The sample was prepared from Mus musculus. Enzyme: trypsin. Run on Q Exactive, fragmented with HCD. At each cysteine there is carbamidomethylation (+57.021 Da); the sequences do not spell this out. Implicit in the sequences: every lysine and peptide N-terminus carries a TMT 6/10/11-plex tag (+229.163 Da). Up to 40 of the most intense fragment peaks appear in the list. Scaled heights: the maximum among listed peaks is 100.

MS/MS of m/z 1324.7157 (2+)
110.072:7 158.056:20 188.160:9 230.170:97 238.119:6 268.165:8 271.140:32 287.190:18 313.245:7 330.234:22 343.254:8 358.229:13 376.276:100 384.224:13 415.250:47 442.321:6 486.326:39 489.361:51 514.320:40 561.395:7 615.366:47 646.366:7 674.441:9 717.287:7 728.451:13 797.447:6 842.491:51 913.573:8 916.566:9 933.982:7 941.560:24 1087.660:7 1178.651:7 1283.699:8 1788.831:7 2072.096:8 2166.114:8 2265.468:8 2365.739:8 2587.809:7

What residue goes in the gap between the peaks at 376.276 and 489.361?
The gap comes to 113.085. The residue that fits is leucine or isoleucine (L/I), residue mass 113.084.

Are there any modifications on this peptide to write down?
Yes; oxidation on M11.

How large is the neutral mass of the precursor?
That works out to 2647.417 Da: (m/z − 1.00728) × 2.

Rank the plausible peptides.
1. GAGVTLNVLEM[Oxidation]TADDLENALK 99%

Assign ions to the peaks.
[(230.170, "cleaved tag"), (287.190, "b1"), (330.234, "a2"), (358.229, "b2"), (376.276, "y1"), (415.250, "b3"), (486.326, "a4"), (489.361, "y2"), (514.320, "b4"), (615.366, "b5"), (674.441, "y4"), (728.451, "b6"), (842.491, "b7"), (913.573, "a8"), (916.566, "y6"), (941.560, "b8")]

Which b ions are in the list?
b1, b2, b3, b4, b5, b6, b7 and b8.